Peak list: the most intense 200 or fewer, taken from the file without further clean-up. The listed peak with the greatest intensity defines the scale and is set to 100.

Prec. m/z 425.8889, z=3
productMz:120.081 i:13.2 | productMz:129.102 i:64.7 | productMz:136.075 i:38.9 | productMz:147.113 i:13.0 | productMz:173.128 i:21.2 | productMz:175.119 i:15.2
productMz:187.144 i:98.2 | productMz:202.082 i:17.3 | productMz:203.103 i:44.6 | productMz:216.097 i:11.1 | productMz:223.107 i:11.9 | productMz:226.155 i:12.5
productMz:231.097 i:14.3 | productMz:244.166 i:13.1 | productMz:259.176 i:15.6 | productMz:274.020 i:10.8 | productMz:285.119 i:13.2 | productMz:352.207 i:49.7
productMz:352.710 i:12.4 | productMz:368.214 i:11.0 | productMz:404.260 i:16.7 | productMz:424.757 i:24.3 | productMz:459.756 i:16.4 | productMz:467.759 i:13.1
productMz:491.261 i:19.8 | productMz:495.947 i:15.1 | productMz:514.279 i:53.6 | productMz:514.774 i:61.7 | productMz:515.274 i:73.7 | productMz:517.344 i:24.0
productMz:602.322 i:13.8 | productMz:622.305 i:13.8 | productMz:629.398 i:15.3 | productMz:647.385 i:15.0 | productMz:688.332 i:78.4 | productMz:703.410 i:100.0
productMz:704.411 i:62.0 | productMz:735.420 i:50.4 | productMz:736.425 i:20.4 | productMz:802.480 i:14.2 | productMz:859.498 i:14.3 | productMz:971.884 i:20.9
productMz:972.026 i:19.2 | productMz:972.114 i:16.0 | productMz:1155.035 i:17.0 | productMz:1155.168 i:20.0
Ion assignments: 703.410 (y6), 515.274 (y9-NH3^2+ isotope), 704.411 (y6 isotope), 514.774 (y9-NH3^2+), 514.279 (y9-H2O^2+), 352.207 (y6^2+), 203.103 (a2), 517.344 (y4), 404.260 (y3), 259.176 (y4^2+), 175.119 (y1), 231.097 (b2), 802.480 (y7), 352.710 (y6^2+ isotope)
Sequences that fit:
  TEQDVGELKTR, high, 99%
PTMs: none | Theoretical neutral mass: 1274.6466 Da | Precursor mass error: -1.4 ppm | Bonds covered: 6 of 10 | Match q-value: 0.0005 | Protein: Dynein heavy chain (SS50377_11139, V6M597) | Taxon: Spironucleus salmonicida | Precursor neutral mass: 1274.645 Da

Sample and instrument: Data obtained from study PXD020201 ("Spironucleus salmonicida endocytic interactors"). Sample: Spironucleus salmonicida. Native anti-HA co-immunoprecipitation from wild-type and HA-CHC transgenic S. salmonicida trophozoites without cross-linking; SDS-PAGE, Instant blue staining, in-gel trypsin digestion; label-free LC-MS/MS on Orbitrap Fusion Lumos; Scaffold spectral-count filtering. The sample: extract: native anti-HA co-immunoprecipitation eluate. Protease: trypsin. Tandem mass spectra were obtained on Orbitrap Fusion Lumos.